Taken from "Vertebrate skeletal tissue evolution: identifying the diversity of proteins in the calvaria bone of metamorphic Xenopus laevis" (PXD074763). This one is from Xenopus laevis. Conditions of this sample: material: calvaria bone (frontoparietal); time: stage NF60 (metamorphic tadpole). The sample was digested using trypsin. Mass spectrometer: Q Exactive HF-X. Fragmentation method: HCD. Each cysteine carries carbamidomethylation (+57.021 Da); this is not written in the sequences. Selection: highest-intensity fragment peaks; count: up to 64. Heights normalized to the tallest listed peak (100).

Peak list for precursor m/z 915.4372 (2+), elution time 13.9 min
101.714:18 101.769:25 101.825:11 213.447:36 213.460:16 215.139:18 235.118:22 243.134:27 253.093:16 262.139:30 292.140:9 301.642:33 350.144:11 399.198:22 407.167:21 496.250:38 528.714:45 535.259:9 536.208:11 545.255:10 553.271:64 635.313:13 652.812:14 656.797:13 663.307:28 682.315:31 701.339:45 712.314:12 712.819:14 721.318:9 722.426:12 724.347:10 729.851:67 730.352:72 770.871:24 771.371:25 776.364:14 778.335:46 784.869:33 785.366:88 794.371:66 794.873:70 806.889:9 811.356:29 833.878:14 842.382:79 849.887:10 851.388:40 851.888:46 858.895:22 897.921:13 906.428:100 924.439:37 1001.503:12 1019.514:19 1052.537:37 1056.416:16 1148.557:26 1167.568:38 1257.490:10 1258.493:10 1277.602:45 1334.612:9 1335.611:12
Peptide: LEEGPHDKLEEGPHDK
Confidence in the match: 0.99
Formula: C78H120N22O29
Calculated mass: 1828.8592 Da
Explained intensity: 73%
Bonds covered: 15 of 15
Protein: MGC86518 protein (serpinf2.S, Q66IN0)
Marked peaks: a2 (215.139), PH internal (235.118), b2 (243.134), HD internal (253.093), y2 (262.139), GPH internal (292.140), PHD internal (350.144), y3 (399.198), GPHD internal (407.167), y4 (496.250), y5-18 (535.259), y5 (553.271), a6 (635.313), y11(2+) (652.812), b6 (663.307), y6 (682.315), y12(2+) (701.339), y13(2+) (729.851), y13(2+)+i (730.352), b7 (778.335), b14(2+) (784.869), y14-18(2+) (785.366), y14(2+) (794.371), y14(2+)+i (794.873), y7 (811.356), b15(2+) (842.382), y15-18(2+) (849.887), y15(2+) (858.895), b8 (906.428), y8 (924.439), b9-18 (1001.503), b9 (1019.514), y9 (1052.537), b10 (1148.557), y10 (1167.568), b11 (1277.602), b12 (1334.612), b12+i (1335.611)